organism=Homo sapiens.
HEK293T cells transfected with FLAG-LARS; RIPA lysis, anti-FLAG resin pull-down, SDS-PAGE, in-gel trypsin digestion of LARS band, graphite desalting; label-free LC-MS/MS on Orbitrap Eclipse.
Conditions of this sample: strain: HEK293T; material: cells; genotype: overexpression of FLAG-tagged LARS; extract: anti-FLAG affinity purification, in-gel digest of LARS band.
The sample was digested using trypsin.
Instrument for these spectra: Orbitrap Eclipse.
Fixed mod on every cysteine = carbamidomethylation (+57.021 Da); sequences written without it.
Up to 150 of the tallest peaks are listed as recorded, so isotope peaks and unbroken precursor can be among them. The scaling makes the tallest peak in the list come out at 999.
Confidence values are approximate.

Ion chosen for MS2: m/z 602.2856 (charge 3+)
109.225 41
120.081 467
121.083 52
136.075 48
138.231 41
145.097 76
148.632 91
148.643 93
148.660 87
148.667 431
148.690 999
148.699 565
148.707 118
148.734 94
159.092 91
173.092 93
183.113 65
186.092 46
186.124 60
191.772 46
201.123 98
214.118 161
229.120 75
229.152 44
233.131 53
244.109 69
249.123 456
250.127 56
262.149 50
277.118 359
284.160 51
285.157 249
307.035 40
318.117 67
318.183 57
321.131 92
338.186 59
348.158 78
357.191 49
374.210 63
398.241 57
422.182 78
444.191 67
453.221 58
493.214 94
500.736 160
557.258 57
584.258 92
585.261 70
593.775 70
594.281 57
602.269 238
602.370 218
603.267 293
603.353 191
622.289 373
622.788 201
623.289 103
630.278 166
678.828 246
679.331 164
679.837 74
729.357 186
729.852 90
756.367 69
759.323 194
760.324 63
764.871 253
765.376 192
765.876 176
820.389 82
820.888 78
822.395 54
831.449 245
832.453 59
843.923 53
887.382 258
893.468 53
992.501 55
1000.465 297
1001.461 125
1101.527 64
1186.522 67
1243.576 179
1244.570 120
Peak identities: 262.15 y2 +SR; 422.18 y3 +C; 493.21 y4 +A; 630.28 y5 +H; 759.32 y6 +E; 887.38 y7 +Q; 444.19 y7 2+; 1000.47 y8 +L; 500.74 y8 2+; 593.78 y9 2+ +W; 1243.58 y10 +G; 622.29 y10 2+; 678.83 y11 2+ +L; 729.36 y12 2+ +T; 764.87 y13 2+ +A; 277.12 b2 +FE; 348.16 b3 +A; 756.37 y13-NH3 2+; 820.39 y14-H2O 2+; 249.12 a2; 145.10 AT-CO internal; 173.09 AT internal; 244.11 GW internal; 357.19 LGW internal; 120.08 imm F; 159.09 imm W; 121.08 imm F isotope; 250.13 a2 isotope; 594.28 y9 2+ isotope; 622.79 y10 2+ isotope; 623.29 y10 2+ 2nd isotope; 679.33 y11 2+ isotope; 679.84 y11 2+ 2nd isotope; 729.85 y12 2+ isotope; 760.32 y6 isotope; 765.38 y13 2+ isotope; 765.88 y13 2+ 2nd isotope; 820.89 y14-H2O 2+ isotope; 1001.46 y8 isotope; 1244.57 y10 isotope
Best candidate: FEATLGWLQEHACSR (prob. 99%)
Elemental formula: C79H117N23O24S
Monoisotopic mass: 1803.8363 Da
Precursor mass error: -0.7 ppm
Explained intensity: 51%
Backbone bonds with an ion: 12 of 14
Species: Homo sapiens
Observed mass: 1803.835 Da
Order not shown by the fragments: F1-E2, S14-R15